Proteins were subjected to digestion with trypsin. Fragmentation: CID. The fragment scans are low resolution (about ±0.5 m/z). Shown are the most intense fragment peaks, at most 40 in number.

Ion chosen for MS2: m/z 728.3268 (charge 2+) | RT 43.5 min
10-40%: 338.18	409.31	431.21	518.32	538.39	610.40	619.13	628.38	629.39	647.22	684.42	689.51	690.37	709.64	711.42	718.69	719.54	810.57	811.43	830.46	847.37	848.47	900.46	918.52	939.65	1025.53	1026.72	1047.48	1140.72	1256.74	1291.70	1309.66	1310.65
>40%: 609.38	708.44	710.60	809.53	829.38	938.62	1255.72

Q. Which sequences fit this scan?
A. AEDDSETVAEYVK [0.99]

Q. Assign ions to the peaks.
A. [(609.38, "y5"), (809.53, "y7"), (1255.72, "y11"), (829.38, "b8-H2O"), (938.62, "y8"), (708.44, "y6"), (1025.53, "y9"), (538.39, "y4"), (1256.74, "y11 13C"), (647.22, "b6"), (409.31, "y3"), (610.40, "y5 13C"), (810.57, "y7 13C"), (847.37, "b8"), (719.54, "precursor-H2O 2+"), (1140.72, "y10"), (1047.48, "b10"), (1309.66, "b12"), (1026.72, "y9 13C"), (939.65, "y8 13C"), (918.52, "b9"), (900.46, "b9-H2O"), (431.21, "b4"), (830.46, "b8-H2O 13C"), (1310.65, "b12 13C"), (628.38, "y11 2+"), (848.47, "b8 13C"), (518.32, "b5")]

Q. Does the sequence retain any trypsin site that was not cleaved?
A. Zero.

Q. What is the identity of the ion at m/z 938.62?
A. What appears at m/z 938.62 is y8, namely the last 8 residues (ETVAEYVK), charge 1+.

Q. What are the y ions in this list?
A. y3, y4, y5, y6, y7, y8, y9, y10 and y11.

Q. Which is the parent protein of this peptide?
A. Oligopeptide transport system permease protein (SAMN02745229_00302, A0A1M5QH15, Butyrivibrio fibrisolvens), residues 98 to 110.